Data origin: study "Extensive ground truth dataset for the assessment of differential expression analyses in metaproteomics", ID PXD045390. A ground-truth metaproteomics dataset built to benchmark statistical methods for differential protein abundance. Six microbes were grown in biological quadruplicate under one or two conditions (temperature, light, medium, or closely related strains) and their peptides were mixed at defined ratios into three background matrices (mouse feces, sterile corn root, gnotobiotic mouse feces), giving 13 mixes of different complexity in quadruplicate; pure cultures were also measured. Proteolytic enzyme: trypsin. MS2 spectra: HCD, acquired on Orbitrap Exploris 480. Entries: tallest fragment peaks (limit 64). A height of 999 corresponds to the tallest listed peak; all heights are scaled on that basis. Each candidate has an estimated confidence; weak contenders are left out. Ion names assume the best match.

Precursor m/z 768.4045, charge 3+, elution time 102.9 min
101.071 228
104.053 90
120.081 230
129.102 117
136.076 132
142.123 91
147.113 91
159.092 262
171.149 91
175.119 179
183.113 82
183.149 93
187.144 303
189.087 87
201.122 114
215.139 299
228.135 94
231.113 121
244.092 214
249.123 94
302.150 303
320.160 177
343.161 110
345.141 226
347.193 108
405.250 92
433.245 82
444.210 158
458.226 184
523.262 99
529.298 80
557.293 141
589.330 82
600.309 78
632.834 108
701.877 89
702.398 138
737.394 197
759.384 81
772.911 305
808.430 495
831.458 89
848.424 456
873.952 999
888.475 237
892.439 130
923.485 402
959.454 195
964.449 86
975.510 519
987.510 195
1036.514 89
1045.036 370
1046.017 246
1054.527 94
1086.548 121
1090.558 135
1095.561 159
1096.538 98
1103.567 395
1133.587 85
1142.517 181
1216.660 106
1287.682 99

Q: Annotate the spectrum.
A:
y16²⁺ 873.952
y15²⁺ 808.430
y17²⁺ 923.485
y19²⁺ 1045.036
y14²⁺ 772.911
a2 187.144
b2 215.139
immonium Q 101.071
int TDQ 345.141
int DQ 244.092
y13²⁺ 737.394
y18²⁺ 987.510
b4 458.226
y1 175.119
y20²⁺ 1095.561
int TDQV 444.210
b5 557.293
immonium Y 136.076
y20-H2O²⁺ 1086.548
int DQV 343.161
int QV 228.135
immonium M 104.053
y12²⁺ 701.877
y19-NH3²⁺ 1036.514
a5 529.298

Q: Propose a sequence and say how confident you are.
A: ITDQVMAAAAALEYRPNELAR (fairly high)
Likely interfering peptide: FTALQSGEIDVLSR, 2+, precursor 768.41. Ions: b2 249.123, b3 320.160, b4 433.245, y5 589.330, y7 831.458, y8 888.475, y9 975.510, y10 1103.567, y11 1216.660, y12 1287.682